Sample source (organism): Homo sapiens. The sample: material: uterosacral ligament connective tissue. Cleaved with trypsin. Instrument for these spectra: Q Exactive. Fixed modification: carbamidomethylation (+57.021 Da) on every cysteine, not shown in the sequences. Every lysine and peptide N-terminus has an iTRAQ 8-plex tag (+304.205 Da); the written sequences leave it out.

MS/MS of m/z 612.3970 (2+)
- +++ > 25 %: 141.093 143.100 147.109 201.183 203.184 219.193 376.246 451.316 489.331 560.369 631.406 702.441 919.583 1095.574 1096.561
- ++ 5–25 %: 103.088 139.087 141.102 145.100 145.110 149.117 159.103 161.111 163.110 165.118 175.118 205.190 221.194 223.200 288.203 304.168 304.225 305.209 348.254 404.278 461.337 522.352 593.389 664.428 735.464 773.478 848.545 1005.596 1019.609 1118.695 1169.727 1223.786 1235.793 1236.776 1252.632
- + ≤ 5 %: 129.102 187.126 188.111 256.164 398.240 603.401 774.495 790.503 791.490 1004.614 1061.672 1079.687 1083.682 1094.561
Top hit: ALAAAAK, firm
Mods: only the fixed ones
Elemental formula: C41[13C]14H98N14[15N]2O14
Calculated monoisotopic mass: 1222.7859 Da
Mass error: -5.3 ppm
Assigned peaks: b1+ = 376.25, b2+ = 489.33, b3+ = 560.37, y1+ = 451.32, b4+ = 631.41, b5+ = 702.44, whole tag = 305.21, y4+ = 664.43, y2+ = 522.35, y3+ = 593.39, y5+ = 735.46, b6+ = 773.48, a2+ = 461.34, prec+ = 1223.79, a1+ = 348.25, y6+ = 848.55, int(LAA) = 256.16